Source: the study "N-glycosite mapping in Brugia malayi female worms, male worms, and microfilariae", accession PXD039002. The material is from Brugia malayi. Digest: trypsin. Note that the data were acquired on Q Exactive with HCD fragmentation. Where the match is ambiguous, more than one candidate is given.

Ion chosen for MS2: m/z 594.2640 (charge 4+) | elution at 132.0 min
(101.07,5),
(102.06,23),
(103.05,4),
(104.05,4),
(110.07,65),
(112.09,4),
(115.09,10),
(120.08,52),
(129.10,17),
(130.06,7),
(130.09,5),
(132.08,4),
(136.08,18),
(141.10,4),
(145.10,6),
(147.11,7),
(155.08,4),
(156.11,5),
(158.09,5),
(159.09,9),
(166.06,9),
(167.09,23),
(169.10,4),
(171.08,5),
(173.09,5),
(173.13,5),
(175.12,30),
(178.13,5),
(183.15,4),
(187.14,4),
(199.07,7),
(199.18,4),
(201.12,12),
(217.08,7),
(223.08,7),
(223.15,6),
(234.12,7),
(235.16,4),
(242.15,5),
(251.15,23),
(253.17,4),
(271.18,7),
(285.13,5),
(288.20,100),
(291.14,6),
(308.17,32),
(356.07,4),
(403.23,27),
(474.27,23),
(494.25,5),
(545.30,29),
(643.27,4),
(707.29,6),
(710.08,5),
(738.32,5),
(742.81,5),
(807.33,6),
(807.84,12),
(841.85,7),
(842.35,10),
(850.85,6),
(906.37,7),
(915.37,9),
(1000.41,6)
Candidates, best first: {"LH(+57.02)WEDFDFHEAESEAADIR": "55%", "(+57.02)-LHWEDFDFHEAESEAADIR": "20%"}
Annotated peaks (first sequence): 102.06 Imm-E, 110.07 Imm-H, 112.09 Imm-R-NH3, 120.08 Imm-F, 158.09 y(1)-NH3, 159.09 Imm-W, 175.12 y(1), 199.07 internal-ES-H2O, 217.08 internal-ES, 271.18 y(2)-NH3, 285.13 internal-FH, 288.20 y(2), 308.17 b(2), 403.23 y(3), 474.27 y(4), 494.25 b(3), 545.30 y(5), 707.29 b(10) 2+, 738.32 b(5), 742.81 b(11) 2+, 807.33 b(12) 2+, 841.85 b(13)-H2O 2+, 842.35 b(13)-H2O 2+ isotope, 850.85 b(13) 2+, 906.37 b(14)-H2O 2+, 915.37 b(14) 2+, 1000.41 b(7)